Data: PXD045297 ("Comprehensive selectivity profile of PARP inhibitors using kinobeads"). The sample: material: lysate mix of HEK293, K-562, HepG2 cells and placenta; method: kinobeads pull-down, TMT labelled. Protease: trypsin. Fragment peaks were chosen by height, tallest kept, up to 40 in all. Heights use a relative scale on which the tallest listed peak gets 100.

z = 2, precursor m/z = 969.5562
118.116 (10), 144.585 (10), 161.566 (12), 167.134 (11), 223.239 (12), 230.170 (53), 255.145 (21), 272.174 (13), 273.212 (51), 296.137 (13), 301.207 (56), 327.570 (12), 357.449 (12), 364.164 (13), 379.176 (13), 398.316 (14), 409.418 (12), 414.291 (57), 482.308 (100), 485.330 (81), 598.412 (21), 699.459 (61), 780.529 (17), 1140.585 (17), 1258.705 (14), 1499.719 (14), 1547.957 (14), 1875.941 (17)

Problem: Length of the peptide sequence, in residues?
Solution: Residues: 17.

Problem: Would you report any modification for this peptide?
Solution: Yes. The peptide carries the following: a TMT 6/10/11-plex tag on the N-terminus and carbamidomethylation on C8.

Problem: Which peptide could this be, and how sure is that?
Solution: {"[TMT6plex]-ALALTVVC[Carbamidomethyl]AAGAEPLPR": "confident, 99%"}

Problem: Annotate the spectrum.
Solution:
482.308  y4+
485.330  b3+
699.459  b5+
414.291  b2+
301.207  b1+
230.170  cleaved tag
273.212  a1+
255.145  y2-NH3+
598.412  b4+
1140.585  y11+
272.174  y2+

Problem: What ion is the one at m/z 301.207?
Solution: The peak at m/z 301.207 is b1+: the first residue (A), charge 1+.

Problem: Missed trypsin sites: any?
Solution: The peptide contains none.